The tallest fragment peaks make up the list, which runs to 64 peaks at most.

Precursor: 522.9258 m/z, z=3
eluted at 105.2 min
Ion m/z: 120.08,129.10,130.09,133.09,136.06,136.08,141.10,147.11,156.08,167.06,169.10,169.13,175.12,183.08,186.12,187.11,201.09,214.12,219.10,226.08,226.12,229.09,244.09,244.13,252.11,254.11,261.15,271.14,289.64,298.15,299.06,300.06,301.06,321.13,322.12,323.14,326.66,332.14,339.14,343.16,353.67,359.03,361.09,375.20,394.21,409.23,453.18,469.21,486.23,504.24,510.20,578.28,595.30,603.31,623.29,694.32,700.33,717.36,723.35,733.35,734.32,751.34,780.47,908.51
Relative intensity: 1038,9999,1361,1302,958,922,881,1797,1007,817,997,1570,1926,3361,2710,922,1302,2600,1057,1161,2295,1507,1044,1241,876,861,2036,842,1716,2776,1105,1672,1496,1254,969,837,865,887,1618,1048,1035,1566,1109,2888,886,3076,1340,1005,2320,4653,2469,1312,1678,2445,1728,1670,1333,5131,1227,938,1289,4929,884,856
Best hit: SNHNGLAGVNVENNK
P(correct): 99%
Other possibilities: none found
Theoretical neutral mass: 1565.7546 Da
Mass error: +0.6 ppm
Intensity explained: 52%
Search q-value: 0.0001
Protein: Uncharacterized protein (AFUA_4G09310, Q4WPH8)
Location: 158-172
Specificity: one end was not made by the enzyme
Residues the ladder does not order: S1-H3
Explained peaks:
129.10,y1-H2O
130.09,y1-NH3
147.11,y1
244.13,y2-NH3
261.15,y2
271.14,internal-GVN
321.13,b3-H2O
322.12,b3-NH3
339.14,b3
343.16,internal-NVE
375.20,y3
453.18,b4
486.23,y4-H2O
504.24,y4
510.20,b5
595.30,a6
603.31,y5
623.29,b6
694.32,b7
700.33,y6-NH3
717.36,y6
723.35,a8
733.35,b8-H2O
734.32,b8-NH3
751.34,b8

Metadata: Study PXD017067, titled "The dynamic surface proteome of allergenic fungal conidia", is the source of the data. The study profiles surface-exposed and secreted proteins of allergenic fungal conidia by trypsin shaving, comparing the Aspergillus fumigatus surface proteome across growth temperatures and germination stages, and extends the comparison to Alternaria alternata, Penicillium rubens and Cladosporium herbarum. The sample: strain: CEA10; material: resting conidia. Digest: trypsin. Source instrument: Q Exactive.